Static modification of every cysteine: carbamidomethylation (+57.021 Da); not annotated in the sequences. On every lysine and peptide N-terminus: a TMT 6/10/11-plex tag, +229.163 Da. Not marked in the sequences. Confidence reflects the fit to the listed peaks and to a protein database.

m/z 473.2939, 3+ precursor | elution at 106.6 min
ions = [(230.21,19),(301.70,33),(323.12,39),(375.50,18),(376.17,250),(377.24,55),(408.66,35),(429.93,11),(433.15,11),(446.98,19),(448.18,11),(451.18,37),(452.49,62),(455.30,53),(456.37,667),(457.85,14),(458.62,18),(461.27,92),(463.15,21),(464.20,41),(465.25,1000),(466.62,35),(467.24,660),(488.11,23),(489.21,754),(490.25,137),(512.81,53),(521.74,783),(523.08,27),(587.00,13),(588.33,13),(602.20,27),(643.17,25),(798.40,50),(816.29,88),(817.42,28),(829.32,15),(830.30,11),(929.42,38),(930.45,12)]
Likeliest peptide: TEGALDLLK [moderate, 80%] / TSSDPVLLK [very weak, 5%]
Different peptides fit this precursor.
Neutral mass: 1416.860 Da
Ions assigned (first sequence): 376.17: y1+, 489.21: y2+, 602.20: y3+, 301.70: y3++, 451.18: y6++, 816.29: b6+, 408.66: b6++, 929.42: b7+, 465.25: b7++, 521.74: b8++, 798.40: b6-H2O+, 456.37: b7-H2O++, 512.81: b8-H2O++, 467.24: precursor-H2O+++, 377.24: y1+ M+1, 490.25: y2+ M+1, 817.42: b6+ M+1, 930.45: b7+ M+1

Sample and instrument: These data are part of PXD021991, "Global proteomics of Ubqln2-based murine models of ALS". The study's record names Homo sapiens and Mus musculus. Conditions of this sample: material: hippocampus; tmt channels: Ubqln2 knockout and wild type littermates mixed; method: TMT10-plex SPS-MS3, Orbitrap Fusion; fraction: 5. Digested with trypsin. Acquired with CID fragmentation. Fragment m/z values are accurate only to about 0.5.